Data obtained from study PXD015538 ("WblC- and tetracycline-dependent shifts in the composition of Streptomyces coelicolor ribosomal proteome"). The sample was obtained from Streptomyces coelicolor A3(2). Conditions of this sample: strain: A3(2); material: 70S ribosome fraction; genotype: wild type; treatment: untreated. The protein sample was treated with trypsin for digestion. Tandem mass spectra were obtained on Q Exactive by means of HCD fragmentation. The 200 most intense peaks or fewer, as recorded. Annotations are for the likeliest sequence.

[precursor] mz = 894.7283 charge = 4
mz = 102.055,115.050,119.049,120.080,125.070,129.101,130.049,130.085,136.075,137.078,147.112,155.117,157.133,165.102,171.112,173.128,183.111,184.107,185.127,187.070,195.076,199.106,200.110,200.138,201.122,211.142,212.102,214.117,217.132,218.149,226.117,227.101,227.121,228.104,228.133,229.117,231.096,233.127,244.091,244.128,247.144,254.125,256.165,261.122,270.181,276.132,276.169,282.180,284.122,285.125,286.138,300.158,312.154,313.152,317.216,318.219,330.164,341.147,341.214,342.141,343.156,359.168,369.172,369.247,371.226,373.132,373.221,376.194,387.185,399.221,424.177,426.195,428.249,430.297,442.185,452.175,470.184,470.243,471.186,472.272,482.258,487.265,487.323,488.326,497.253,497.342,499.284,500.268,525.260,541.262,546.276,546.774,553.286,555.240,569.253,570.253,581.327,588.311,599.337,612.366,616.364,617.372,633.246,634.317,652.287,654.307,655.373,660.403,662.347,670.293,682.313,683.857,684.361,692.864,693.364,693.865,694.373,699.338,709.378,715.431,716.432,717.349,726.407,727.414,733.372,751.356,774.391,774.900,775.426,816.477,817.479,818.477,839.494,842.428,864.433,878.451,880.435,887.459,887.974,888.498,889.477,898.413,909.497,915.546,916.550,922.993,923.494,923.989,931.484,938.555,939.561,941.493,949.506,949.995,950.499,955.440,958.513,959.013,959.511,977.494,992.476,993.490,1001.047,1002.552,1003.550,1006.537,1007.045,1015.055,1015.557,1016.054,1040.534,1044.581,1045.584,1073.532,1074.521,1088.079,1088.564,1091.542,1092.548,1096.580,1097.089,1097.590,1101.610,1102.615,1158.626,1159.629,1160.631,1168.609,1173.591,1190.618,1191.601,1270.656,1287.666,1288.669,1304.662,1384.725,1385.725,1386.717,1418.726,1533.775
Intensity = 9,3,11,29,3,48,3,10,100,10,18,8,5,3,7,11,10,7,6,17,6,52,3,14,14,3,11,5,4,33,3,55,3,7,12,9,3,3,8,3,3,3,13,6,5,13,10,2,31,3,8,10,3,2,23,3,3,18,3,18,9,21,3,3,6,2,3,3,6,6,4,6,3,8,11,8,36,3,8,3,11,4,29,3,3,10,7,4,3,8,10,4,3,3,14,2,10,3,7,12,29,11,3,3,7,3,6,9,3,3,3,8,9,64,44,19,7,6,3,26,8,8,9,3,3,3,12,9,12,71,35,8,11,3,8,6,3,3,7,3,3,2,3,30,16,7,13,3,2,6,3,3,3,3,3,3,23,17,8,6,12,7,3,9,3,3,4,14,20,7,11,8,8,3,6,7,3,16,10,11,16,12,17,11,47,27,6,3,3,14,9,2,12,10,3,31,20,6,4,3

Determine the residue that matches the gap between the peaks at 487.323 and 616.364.
Between the peaks lies a gap of 129.041, matching glutamate (E), for which the residue mass is 129.043.

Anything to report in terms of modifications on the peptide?
None to report.

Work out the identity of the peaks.
ion	m/z
y1	147.112
y2	218.149
y3	317.216
y4	430.297
y5	487.323
y6	616.364
y7	715.431
y8	816.477
y9	915.546
y10	1044.581
y11	1101.610
y12	1158.626
y13	1287.666
y14	1384.725
y14^2	692.864
y15^2	774.391
b2	212.102
b3	359.168
b4	487.265
b5	588.311
b6	717.349
b8	992.476
b9	1091.542
b9^2	546.276
b10	1190.618
b11	1304.662
b12^2	709.378
b16^2	922.993
b17^2	958.513
b18^2	1015.055
b19^2	1096.580
y1-H2O	129.101
y1-NH3	130.085
y2-H2O	200.138
y2-NH3	201.122
y6-NH3	599.337
y13-NH3	1270.656
y14-H2O^2	683.857
y14-NH3^2	684.361
b2-NH3	195.076
b3-NH3	342.141
b4-NH3	470.243
b6-H2O	699.338
b9-H2O	1073.532
b9-NH3	1074.521
b10-NH3	1173.591
b17-H2O^2	949.506
b17-NH3^2	949.995
b18-NH3^2	1006.537
b19-NH3^2	1088.079
a2	184.107
int(GG)	115.050
int(LA-CO)	157.133
int(GL)	171.112
int(LA)	185.127
int(EG)	187.070
int(PE-CO)	199.106
int(VN)	214.117
int(PE)	227.101
int(QV)	228.133
int(LD)	229.117
int(TE)	231.096
int(YP-CO)	233.127
int(EGG)	244.091
int(DK)	244.128
int(LAA)	256.165
int(YP)	261.122
int(GLV)	270.181
int(FQ)	276.132
int(FK)	276.169
int(PEG)	284.122
int(GEV)	286.138
int(EVT-H2O)	312.154
int(EVT)	330.164
int(GLVA)	341.214
int(NLD)	343.156
int(LAAL)	369.247
int(EGGE)	373.132
int(PFK)	373.221
int(GEVT)	387.185
int(VEGL)	399.221
int(DKLA)	428.249
int(PEGGE)	470.184
int(PEGGEV)	569.253
imm(E)	102.055
imm(F)	120.080
imm(Y)	136.075
imm(Y) iso1	137.078
int(PE-CO) iso1	200.110
int(PE) iso1	228.104
int(PEG) iso1	285.125
y3 iso1	318.219
int(PEGGE) iso1	471.186
y5 iso1	488.326
b9^2 iso1	546.774
int(PEGGEV) iso1	570.253
y6 iso1	617.372
y14^2 iso1	693.364
y14^2 iso2	693.865
y14^2 iso3	694.373
y7 iso1	716.432
y15^2 iso1	774.900
y8 iso1	817.479
y8 iso2	818.477
y9 iso1	916.550
b16^2 iso1	923.494
b16^2 iso2	923.989
b17-NH3^2 iso1	950.499
b17^2 iso1	959.013
b17^2 iso2	959.511
b18-NH3^2 iso1	1007.045
b18^2 iso1	1015.557
b18^2 iso2	1016.054
y10 iso1	1045.584
b9 iso1	1092.548
b19^2 iso1	1097.089
b19^2 iso2	1097.590
y11 iso1	1102.615
y12 iso1	1159.629
y12 iso2	1160.631
y13 iso1	1288.669
y14 iso1	1385.725
y14 iso2	1386.717

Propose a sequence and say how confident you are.
1. NPFKTEFQVVNLDKLAALYPEGGEVTVEGLVAK: 99%

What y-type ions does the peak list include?
y1, y2, y3, y4, y5, y6, y7, y8, y9, y10, y11, y12, y13, y14 and y15.

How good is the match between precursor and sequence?
-2.3 ppm, based on a calculated m/z of 894.7304.

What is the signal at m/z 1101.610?
Ion y11 is the peak at m/z 1101.610: the last 11 residues (GEVTVEGLVAK), charge 1+.

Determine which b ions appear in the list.
b2, b3, b4, b5, b6, b8, b9, b10, b11, b12, b16, b17, b18 and b19.